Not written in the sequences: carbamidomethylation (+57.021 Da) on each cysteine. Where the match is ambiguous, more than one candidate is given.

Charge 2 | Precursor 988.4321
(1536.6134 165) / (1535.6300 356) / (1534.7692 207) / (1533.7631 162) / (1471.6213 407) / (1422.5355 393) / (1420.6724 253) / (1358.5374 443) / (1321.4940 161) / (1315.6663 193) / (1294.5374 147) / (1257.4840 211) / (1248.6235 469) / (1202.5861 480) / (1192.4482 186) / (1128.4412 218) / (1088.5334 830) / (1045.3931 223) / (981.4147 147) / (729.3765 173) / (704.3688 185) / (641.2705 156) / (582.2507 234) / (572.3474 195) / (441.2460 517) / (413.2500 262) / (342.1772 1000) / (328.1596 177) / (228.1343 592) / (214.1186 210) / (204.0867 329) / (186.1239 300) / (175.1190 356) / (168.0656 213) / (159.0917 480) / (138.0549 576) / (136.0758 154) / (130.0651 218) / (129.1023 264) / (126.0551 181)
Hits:
- LNNVLTEM[Oxidation]GMTDM[Oxidation]FGDR (fairly confident)
- LNNVLTEMGM[Oxidation]TDM[Oxidation]FGDR (doubtful)
Modified residues: oxidation on M8 and oxidation on M13; Theoretical neutral mass: 1974.8485 Da; Precursor error: +0.6 ppm; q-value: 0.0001; Observed mass: 1974.850 Da; Residues the ladder does not order: L1-N2, M8-D12, M13-D16
Peaks accounted for, taking the likeliest candidate:
| m/z | ion |
|---|---|
| 342.18 | b3 |
| 228.13 | b2 |
| 441.25 | b4 |
| 1358.54 | y12-CH4SO |
| 1471.62 | y13-CH4SO |
| 1422.54 | y12 |
| 1535.63 | y13 |
| 175.12 | y1 |
| 413.25 | a4 |
| 1128.44 | y10-CH4SO |
| 1257.48 | y11-CH4SO |
| 1192.45 | y10 |
| 328.16 | internal NNV |
| 1321.49 | y11 |
| 641.27 | y5 |
| 981.41 | y9-CH4SO |

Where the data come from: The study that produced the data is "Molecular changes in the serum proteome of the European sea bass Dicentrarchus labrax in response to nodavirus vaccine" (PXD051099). The sample under study is from Dicentrarchus labrax. Recorded for this sample: material: blood serum. Cleavage enzyme: trypsin. For these measurements the instrument was Orbitrap Exploris 480.